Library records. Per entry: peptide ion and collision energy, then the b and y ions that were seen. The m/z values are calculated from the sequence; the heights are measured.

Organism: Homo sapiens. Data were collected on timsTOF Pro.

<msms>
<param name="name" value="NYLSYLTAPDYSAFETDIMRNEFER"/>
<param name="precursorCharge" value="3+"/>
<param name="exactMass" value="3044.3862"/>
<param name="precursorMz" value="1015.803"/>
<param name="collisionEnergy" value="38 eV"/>
<masses>278.114 391.198 451.230 478.230 641.293 754.377 850.417 855.425 926.462 954.433 981.457 1011.947 1060.473 1094.541 1095.992 1146.516 1203.057 1284.589 1328.105 1384.647</masses>
<heights>444 1000 185 734 429 503 117 250 271 219 136 136 741 219 710 562 713 256 858 201</heights>
<ann>"b2" "b3" "y3" "b4" "b5" "b6" "y6" "b7" "b8" "y15++" "y7" "y16++" "y17++" "y8" "y18++" "y19++" "y20++" "y21++" "y22++" "y23++"</ann>
</msms>

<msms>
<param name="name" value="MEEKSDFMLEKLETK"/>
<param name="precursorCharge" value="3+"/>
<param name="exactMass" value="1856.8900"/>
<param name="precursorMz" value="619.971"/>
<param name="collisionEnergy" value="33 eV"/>
<masses>248.160 261.090 377.203 390.133 490.287 569.812 618.382 670.842 720.287 741.354 747.425 799.411 856.400 860.509 863.932 867.355 1111.480</masses>
<heights>713 626 733 420 767 840 606 1000 500 773 333 440 60 580 533 700 440</heights>
<ann>"y2" "b2" "y3" "b3" "y4" "y9++" "y5" "y11++" "b6" "b12++" "y6" "y13++" "b14++" "y7" "y14++" "b7" "b9"</ann>
</msms>

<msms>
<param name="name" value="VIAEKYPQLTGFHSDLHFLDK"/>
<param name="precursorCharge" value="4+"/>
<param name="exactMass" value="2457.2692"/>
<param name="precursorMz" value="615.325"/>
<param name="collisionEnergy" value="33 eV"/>
<masses>262.140 522.292 556.280 600.835 629.814 659.351 708.849 772.435 877.947 900.470 974.494 1111.553 1315.643 1416.691</masses>
<heights>668 545 1000 270 511 405 607 405 848 590 270 287 219 191</heights>
<ann>"y2" "y4" "y9++" "b11++" "y10++" "y5" "y12++" "y6" "y15++" "b16++" "y8" "y9" "y11" "y12"</ann>
</msms>

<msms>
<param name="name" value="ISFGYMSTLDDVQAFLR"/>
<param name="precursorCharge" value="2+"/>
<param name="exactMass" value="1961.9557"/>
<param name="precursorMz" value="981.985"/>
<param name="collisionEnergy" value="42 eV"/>
<masses>288.203 405.213 435.271 506.309 568.277 634.367 699.317 733.436 786.349 848.462 963.489 1177.621 1264.653 1329.603 1395.694 1457.662</masses>
<heights>463 242 705 1000 737 653 621 211 621 516 116 631 474 758 95 105</heights>
<ann>"y2" "b4" "y3" "y4" "b5" "y5" "b6" "y6" "b7" "y7" "y8" "y10" "y11" "b12" "y12" "b13"</ann>
</msms>

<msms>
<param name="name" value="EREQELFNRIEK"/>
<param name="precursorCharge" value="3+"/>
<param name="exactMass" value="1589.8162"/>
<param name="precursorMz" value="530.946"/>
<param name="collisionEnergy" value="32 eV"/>
<masses>276.155 543.252 545.341 601.799 659.383 672.295 722.863 785.379 806.452 919.536 932.447</masses>
<heights>1000 433 952 971 414 692 414 548 615 192 346</heights>
<ann>"y2" "b4" "y4" "b9++" "y5" "b5" "b11++" "b6" "y6" "y7" "b7"</ann>
</msms>

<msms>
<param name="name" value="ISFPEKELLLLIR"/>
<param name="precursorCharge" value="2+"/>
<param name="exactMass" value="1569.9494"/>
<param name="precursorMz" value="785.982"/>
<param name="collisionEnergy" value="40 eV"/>
<masses>514.371 627.455 702.382 740.539 869.582 944.509 997.677 1126.719 1170.677 1223.772 1370.841</masses>
<heights>889 1000 586 576 970 616 333 495 788 727 465</heights>
<ann>"y4" "y5" "b6" "y6" "y7" "b8" "y8" "y9" "b10" "y10" "y11"</ann>
</msms>

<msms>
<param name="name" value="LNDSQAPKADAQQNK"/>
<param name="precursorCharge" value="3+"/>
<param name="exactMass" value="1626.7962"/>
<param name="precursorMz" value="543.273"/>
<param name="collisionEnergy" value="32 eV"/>
<masses>389.214 430.193 451.738 500.265 517.273 535.783 599.812 643.328 700.842 757.863 774.374 902.469 925.474 999.522 1070.559 1285.650</masses>
<heights>509 478 1000 324 356 401 266 378 901 518 541 198 243 406 365 347</heights>
<ann>"y3" "b4" "y8++" "y9++" "y4" "y10++" "y11++" "y12++" "y13++" "y14++" "y7" "y8" "b9" "y9" "y10" "y12"</ann>
</msms>